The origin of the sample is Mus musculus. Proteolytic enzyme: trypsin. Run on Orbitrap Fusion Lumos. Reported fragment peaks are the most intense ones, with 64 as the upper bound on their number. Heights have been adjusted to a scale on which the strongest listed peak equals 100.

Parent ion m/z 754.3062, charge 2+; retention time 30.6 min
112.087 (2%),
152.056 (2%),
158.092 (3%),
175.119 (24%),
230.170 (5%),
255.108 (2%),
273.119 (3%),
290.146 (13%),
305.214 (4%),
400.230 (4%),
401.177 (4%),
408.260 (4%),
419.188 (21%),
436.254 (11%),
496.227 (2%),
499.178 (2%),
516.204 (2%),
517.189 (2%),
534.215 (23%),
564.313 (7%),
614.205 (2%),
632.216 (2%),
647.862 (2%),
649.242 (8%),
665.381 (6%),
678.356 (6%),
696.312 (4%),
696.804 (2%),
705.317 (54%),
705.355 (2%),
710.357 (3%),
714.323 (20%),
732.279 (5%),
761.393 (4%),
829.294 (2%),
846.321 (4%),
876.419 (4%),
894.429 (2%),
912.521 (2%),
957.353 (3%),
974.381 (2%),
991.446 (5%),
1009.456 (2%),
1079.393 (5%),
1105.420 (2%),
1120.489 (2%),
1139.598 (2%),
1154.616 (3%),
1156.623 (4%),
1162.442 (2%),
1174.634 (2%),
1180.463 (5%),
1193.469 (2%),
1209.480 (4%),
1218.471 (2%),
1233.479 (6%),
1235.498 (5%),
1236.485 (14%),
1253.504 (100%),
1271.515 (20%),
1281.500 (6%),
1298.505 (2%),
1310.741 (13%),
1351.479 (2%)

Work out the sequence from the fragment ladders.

Converting the precursor at m/z 754.3062 (2+) to neutral mass gives 1506.598 Da.

y series read C-terminus first; origin at water plus a proton (19.018):
y1 175.119: +156.101 = R
y2 290.146: +115.027 = D
y3 419.188: +129.042 = E
y4 534.215: +115.027 = D
y5 649.242: +115.027 = D
What is left from the last y ion to MH+: 858.36 = residues left unassigned

From the N-terminus, the b series, with one proton (1.007) as its origin:
b1 436.254: +435.247 = M with the terminal +304.21
b2 564.313: +128.059 = Q
b3 678.356: +114.043 = N
b 1218.471: +540.115 = residues left unassigned
Between the last b ion and the whole peptide (MH+ - H2O): 271.12 = a gap (could be D + R, in either order)

From b 678.356, y 649.242 and the neutral mass: 181.01 = T(+79.97)

Record: peptide (+304.21)-MQNT(+79.97)DDEDR, matched; mass 1506.598 Da, calculated.

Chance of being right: 99%
Fragment assignments:
112.087 immonium R-NH3
158.092 y_1-NH3
175.119 y_1
273.119 y_2-NH3
290.146 y_2
305.214 cleaved tag
401.177 y_3-H2O
408.260 a_1
419.188 y_3
436.254 b_1
516.204 y_4-H2O
517.189 y_4-NH3
534.215 y_4
564.313 b_2
632.216 y_5-NH3
649.242 y_5
678.356 b_3
705.317 precursor-H3PO4(2+)
732.279 y_6-H3PO4
761.393 b_4-H3PO4
846.321 y_7-H3PO4
876.419 b_5-H3PO4
991.446 b_6-H3PO4
1120.489 b_7-H3PO4
1218.471 b_7